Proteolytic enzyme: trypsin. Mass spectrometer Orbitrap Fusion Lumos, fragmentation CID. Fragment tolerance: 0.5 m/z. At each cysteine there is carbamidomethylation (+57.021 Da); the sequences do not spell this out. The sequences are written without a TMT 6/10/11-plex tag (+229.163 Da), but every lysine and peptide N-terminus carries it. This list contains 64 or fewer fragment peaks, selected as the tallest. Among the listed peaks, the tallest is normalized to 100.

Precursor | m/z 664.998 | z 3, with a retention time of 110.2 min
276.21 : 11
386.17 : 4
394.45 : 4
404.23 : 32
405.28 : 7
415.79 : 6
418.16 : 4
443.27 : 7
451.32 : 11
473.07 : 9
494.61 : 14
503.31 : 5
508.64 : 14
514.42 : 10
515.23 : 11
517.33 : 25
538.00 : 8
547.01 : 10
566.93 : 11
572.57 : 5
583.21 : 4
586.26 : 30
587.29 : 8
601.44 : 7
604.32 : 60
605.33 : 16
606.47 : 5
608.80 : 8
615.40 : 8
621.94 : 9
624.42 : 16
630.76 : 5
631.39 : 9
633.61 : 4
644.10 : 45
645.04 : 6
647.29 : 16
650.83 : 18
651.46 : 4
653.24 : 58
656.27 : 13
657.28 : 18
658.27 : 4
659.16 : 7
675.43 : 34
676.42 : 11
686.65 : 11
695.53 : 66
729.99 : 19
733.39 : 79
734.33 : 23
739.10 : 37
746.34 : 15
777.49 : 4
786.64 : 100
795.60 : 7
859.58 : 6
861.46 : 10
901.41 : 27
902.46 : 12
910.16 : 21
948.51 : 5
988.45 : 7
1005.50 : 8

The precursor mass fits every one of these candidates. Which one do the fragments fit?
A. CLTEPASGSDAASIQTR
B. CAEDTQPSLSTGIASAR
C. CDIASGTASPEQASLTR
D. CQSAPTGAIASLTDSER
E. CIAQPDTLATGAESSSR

(A)

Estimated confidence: 0.99
Fragment assignments: 276.21 (y2) | 386.17 (y3-H2O) | 404.23 (y3) | 405.28 (y3 M+1) | 514.42 (b8-H2O^2+) | 517.33 (y4) | 547.01 (y11^2+) | 566.93 (b9^2+) | 586.26 (b3-H2O or y5-H2O) | 604.32 (y5 or b3) | 615.40 (b10-H2O^2+) | 621.94 (y13-H2O^2+) | 624.42 (b10^2+) | 630.76 (y13^2+) | 650.83 (b11-H2O^2+) | 657.28 (y6-H2O) | 658.27 (y6-H2O M+1) | 675.43 (y6) | 676.42 (y6 M+1) | 695.53 (y14^2+ or b12^2+) | 729.99 (b13-H2O^2+) | 733.39 (b4) | 734.33 (b4 M+1) | 739.10 (b13^2+) | 746.34 (y7 or y15^2+) | 786.64 (b14-H2O^2+) | 795.60 (b14^2+) | 859.58 (b15^2+) | 861.46 (y8) | 910.16 (b16^2+) | 948.51 (y9) | 988.45 (b7) | 1005.50 (y10)